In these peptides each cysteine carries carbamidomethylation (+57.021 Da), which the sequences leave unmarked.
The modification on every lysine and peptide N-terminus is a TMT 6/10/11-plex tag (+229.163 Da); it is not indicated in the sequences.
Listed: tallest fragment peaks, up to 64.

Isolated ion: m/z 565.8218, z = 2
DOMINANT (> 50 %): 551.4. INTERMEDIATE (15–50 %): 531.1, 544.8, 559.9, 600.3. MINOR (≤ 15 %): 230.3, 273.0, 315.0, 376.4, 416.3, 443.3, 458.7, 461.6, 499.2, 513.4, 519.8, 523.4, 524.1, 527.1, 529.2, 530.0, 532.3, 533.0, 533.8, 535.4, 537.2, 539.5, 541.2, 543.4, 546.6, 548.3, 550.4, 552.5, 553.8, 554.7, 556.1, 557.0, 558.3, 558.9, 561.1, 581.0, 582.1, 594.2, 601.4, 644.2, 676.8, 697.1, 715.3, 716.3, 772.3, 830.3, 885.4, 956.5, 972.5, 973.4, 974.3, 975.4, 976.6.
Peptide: ADDLQLAR
Probability: 0.99
Alternatives: none close
PTMs: only the fixed ones; Elemental formula: C45[13C]4H84N13[15N]O16; Monoisotopic mass: 1129.6294 Da; Share of listed intensity explained: 27%; Bonds covered: 5 of 7; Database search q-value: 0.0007; Protein match: Proline-rich transmembrane protein 3 (Prrt3, Q6PE13); Residues: 103-110; Order taken from the database: A1-D2, L4-Q5
Ions assigned:
416.3  b2
531.1  b3
532.3  b3 iso1
557.0  prec-H2O 2+
600.3  y5
601.4  y5 iso1
715.3  y6
716.3  y6 iso1
772.3  b5
885.4  b6
956.5  b7

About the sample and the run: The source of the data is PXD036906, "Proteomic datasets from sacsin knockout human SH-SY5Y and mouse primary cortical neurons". Organism: Mus musculus. Proteolysis was carried out with trypsin. Fragmentation method: CID. Low-resolution MS/MS; allow 0.5 m/z on fragment masses.